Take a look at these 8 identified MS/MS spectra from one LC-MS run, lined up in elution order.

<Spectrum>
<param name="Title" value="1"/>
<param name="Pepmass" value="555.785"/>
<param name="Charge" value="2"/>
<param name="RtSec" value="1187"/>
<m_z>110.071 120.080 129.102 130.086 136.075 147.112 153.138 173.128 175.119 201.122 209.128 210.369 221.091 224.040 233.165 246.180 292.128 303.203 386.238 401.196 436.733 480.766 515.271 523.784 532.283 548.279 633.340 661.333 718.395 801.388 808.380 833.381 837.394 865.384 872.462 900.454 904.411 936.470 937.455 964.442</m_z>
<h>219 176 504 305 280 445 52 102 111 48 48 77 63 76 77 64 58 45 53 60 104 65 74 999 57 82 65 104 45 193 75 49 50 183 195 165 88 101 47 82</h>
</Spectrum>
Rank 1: FLRDEM(ox)GVK - 0.99
Molecular formula: C48H79N13O15S
Peak identities:
120.080 immonium F
129.102 y1-H2O
130.086 y1-NH3
147.112 y1
233.165 a2
246.180 y2
303.203 y3
386.238 y4-CH4SO
515.271 b4-NH3
523.784 parent-CH4SO++
532.283 b4
661.333 b5
801.388 b7-CH4SO
808.380 b6
833.381 y7-NH3
837.394 a7
865.384 b7
900.454 b8-CH4SO
964.442 b8

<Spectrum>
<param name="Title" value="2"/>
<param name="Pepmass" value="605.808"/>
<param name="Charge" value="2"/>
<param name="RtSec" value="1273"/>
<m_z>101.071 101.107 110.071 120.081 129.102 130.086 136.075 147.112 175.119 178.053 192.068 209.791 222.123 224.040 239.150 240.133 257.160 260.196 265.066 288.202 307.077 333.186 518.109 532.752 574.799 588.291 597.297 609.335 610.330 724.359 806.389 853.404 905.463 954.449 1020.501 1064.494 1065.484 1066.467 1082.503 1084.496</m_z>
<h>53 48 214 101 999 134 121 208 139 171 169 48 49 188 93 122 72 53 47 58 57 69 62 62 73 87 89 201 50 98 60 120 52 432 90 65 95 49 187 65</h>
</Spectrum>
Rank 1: KQTEDYITGR - 0.99
Molecular formula: C51H83N15O19
Peak identities:
101.071 immonium Q
101.107 a1
136.075 immonium Y
175.119 y1
239.150 b2-H2O
240.133 b2-NH3
257.160 b2
333.186 y3
532.752 y9-H2O++
597.297 parent-NH3++
609.335 y5
724.359 y6
853.404 y7
954.449 y8
1064.494 y9-H2O
1065.484 y9-NH3
1082.503 y9

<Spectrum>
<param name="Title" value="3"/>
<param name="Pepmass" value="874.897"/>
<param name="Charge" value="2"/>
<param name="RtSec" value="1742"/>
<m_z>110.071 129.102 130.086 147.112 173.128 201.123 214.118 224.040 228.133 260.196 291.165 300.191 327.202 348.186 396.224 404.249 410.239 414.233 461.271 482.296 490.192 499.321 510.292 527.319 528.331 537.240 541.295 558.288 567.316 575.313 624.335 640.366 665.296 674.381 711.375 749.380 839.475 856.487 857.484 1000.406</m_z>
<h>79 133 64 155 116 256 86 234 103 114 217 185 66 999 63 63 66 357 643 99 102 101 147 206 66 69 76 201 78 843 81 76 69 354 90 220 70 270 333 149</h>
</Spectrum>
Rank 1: DGLNHQYGDPNYDIK - 0.90
Molecular formula: C76H109N21O27
Peak identities:
110.071 immonium H
129.102 y1-H2O
130.086 y1-NH3
147.112 y1
260.196 y2
537.240 b5
665.296 b6
749.380 y6
1000.406 b9

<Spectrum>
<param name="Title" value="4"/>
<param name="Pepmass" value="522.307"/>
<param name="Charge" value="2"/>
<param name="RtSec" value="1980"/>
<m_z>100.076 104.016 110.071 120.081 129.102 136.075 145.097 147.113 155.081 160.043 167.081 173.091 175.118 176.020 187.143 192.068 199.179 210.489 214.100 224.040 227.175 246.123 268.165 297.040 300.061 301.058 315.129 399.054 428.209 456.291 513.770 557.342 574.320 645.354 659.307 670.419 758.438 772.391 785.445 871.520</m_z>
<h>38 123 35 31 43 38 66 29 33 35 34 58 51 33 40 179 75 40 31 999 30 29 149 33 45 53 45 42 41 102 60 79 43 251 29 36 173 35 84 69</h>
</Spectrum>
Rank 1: ATLIAENLAK - 0.99
Molecular formula: C46H82N12O15
Peak identities:
129.102 y1-H2O
145.097 a2
147.113 y1
155.081 b2-H2O
173.091 b2
268.165 b3-H2O
315.129 internal-AEN
574.320 y5
645.354 y6
758.438 y7
871.520 y8

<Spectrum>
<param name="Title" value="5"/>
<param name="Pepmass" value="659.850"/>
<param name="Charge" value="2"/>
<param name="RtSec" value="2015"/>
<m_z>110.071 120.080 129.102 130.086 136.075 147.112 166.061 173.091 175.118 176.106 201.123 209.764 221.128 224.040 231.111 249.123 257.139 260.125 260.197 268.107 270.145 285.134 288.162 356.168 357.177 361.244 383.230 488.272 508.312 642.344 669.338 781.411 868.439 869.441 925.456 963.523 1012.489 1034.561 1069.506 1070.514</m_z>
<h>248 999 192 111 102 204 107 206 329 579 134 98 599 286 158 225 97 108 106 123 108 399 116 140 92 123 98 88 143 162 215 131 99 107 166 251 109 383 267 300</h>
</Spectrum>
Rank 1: FHAYGQDLIVR - 0.90
Molecular formula: C61H91N17O16
Peak identities:
110.071 immonium H
120.080 immonium F
136.075 immonium Y
175.118 y1
257.139 a2
285.134 b2
356.168 b3
357.177 internal-QDL
963.523 y8
1034.561 y9

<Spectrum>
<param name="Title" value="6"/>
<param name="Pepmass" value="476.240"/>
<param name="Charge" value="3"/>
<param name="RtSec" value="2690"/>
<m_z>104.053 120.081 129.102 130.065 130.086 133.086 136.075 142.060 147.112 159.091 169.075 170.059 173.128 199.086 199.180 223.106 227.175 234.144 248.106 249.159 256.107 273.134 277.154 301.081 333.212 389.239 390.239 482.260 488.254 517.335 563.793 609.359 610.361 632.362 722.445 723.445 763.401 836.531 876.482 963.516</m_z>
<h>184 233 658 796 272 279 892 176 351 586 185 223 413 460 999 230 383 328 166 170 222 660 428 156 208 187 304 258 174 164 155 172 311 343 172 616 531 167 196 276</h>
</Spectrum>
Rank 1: NWYSLMDKIEK - 0.99
Molecular formula: C65H99N15O19S
Peak identities:
104.053 immonium M
129.102 y1-H2O
130.086 y1-NH3
136.075 immonium Y
147.112 y1
159.091 immonium W
273.134 a2
389.239 y3
482.260 y8++
488.254 internal-LMDK
517.335 y4
563.793 y9++
632.362 y5
763.401 y6
876.482 y7
963.516 y8

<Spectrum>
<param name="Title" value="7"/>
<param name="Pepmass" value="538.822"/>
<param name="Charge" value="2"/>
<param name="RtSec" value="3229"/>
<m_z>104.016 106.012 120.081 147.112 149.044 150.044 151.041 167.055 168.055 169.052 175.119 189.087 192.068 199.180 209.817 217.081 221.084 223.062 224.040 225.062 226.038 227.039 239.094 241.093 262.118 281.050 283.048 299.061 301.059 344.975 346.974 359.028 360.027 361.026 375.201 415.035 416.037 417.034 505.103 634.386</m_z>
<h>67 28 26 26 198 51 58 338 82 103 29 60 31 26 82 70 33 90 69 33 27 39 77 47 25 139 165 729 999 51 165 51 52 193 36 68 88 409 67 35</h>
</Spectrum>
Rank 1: SELLFNILK - 0.90
Molecular formula: C51H85N11O14
Peak identities:
120.081 immonium F
147.112 y1
189.087 a2
217.081 b2
634.386 y5

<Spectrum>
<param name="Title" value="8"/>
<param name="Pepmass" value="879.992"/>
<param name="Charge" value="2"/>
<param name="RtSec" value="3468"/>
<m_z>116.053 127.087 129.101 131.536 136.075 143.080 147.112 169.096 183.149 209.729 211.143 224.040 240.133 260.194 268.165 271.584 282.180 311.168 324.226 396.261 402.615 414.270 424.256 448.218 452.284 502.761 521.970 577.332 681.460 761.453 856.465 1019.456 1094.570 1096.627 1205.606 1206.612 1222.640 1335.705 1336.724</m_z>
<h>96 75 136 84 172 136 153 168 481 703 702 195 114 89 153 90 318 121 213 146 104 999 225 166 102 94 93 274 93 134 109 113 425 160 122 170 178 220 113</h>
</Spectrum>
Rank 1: AAAPLIQGFEALYPGIK - 0.98
Molecular formula: C84H131N19O22
Peak identities:
129.101 y1-H2O
136.075 immonium Y
143.080 b2
147.112 y1
240.133 internal-AAP
260.194 y2
268.165 internal-PGI
282.180 internal-APL
311.168 b4
324.226 internal-PLI
396.261 y4-H2O
414.270 y4
424.256 b5
452.284 internal-PLIQ
577.332 y5
761.453 y7
1094.570 y10
1205.606 y11-NH3
1206.612 y11-NH3 isotope
1222.640 y11
1335.705 y12

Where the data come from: The peptides result from digestion with trypsin. MS used: Q Exactive HF.